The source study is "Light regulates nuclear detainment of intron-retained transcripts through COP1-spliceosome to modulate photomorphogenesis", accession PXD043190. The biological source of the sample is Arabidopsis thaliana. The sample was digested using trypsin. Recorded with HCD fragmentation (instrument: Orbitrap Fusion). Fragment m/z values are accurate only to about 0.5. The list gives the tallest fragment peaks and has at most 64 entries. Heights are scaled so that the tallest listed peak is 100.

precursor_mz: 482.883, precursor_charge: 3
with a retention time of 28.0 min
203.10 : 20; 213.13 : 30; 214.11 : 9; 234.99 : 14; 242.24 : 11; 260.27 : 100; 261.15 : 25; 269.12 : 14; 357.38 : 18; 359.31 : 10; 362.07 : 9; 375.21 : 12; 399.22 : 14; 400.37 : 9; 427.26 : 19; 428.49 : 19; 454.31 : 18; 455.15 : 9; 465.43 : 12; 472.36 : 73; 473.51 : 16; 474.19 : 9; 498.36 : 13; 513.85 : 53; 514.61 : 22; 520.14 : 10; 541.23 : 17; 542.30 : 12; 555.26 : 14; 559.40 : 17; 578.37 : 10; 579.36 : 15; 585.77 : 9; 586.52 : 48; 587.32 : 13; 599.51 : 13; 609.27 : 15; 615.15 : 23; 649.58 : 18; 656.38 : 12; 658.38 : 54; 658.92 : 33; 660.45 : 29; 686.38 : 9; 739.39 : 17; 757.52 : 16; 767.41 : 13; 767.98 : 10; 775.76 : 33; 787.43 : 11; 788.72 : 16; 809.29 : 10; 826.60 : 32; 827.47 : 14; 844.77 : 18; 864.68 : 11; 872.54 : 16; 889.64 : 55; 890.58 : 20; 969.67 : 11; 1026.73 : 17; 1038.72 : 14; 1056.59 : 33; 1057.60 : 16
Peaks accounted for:
- y2-H2O, 242.24
- y2, 260.27
- y3, 375.21
- y4-H2O, 454.31
- y4, 472.36
- y4 13C, 473.51
- y9^2, 513.85
- y5, 559.40
- y10^2, 579.36
- y11^2, 615.15
- y12^2, 658.38
- y6, 660.45
- b7, 787.43
- y8, 889.64
- y8 13C, 890.58
ID: MSAMHNDTSPDLK
Certainty: 99%
Modifications: none | Monoisotopic mass: 1445.6279 Da | From protein: Hexokinase-1 (HXK1, Q42525) | Precursor neutral mass: 1445.627 Da